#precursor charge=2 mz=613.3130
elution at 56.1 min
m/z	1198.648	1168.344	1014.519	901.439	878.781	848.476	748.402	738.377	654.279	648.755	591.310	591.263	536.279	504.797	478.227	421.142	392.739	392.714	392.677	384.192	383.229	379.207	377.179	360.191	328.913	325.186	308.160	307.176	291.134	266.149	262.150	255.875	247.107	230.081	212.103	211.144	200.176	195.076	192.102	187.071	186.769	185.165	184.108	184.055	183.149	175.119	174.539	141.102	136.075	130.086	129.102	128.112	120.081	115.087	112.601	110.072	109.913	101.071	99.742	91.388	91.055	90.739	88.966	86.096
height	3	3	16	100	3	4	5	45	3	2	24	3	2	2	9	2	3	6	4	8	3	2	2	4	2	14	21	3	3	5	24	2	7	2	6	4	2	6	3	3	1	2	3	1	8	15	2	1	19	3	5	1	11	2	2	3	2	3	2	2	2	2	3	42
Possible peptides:
1. NPIYFLSTDR, probability 0.99
Calculated mass: 1224.6139 Da
Intensity explained: 70%
Precursor neutral mass: 1224.611 Da
Annotated peaks: 86.096 Imm-L/I, 120.081 Imm-F, 136.075 Imm-Y, 175.119 y1, 183.149 internal PI-CO, 184.108 a2, 195.076 b2-NH3, 211.144 internal PI, 212.103 b2, 307.176 b3-H2O, 308.160 b3-NH3, 325.186 b3, 478.227 y4, 591.310 y5, 738.377 y6, 748.402 b6, 901.439 y7, 1014.519 y8

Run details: Sample origin: Schistosoma mansoni. The protease here was trypsin. Instrument for these spectra: Q Exactive HF.